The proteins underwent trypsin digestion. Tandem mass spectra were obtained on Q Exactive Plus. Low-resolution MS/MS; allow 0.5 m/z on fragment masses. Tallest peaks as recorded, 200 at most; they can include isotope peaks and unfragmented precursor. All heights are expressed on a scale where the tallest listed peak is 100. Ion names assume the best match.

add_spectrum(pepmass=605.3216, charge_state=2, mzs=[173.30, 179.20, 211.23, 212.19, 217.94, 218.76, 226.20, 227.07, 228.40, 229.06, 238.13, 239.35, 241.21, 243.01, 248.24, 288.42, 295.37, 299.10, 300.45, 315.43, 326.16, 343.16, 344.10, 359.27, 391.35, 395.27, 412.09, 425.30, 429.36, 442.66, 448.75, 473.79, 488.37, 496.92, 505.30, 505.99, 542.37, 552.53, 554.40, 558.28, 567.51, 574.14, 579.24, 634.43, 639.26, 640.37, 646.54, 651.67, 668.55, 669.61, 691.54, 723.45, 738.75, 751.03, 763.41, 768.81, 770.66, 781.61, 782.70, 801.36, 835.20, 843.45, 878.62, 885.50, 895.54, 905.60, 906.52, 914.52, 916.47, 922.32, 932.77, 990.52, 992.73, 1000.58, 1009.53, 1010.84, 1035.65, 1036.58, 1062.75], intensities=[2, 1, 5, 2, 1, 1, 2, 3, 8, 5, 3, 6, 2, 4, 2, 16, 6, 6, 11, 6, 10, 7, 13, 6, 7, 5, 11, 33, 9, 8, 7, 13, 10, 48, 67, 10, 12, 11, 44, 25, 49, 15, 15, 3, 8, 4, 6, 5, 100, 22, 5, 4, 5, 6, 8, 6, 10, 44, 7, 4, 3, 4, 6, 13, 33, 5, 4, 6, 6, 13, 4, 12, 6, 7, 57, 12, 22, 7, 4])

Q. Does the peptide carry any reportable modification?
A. No modifications to list.

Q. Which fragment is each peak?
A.
y2 288.42
y3 425.30
y4 554.40
y5 668.55
y6 781.61
y6 2+ 391.35
y7 895.54
y8 1009.53
y8 2+ 505.30
b3 315.43
b4 429.36
b5 542.37
b8 922.32
b9 1035.65
y6-H2O 763.41
y7-NH3 878.62
b4-NH3 412.09
b8-NH3 905.60
a2 173.30
y5 iso1 669.61
y6 iso1 782.70
b8-NH3 iso1 906.52
b9 iso1 1036.58

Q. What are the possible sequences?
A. SINNLNEHLR (prob. 0.99)

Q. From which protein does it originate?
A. Small ribosomal subunit protein uS15 (rpsO, P21473), residues 35 to 44.

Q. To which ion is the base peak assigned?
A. m/z 668.55 is assigned as y5, that is, the last 5 residues (NEHLR), charge 1+.

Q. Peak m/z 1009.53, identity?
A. At m/z 1009.53: y8, corresponding to the last 8 residues (NNLNEHLR), charge 1+.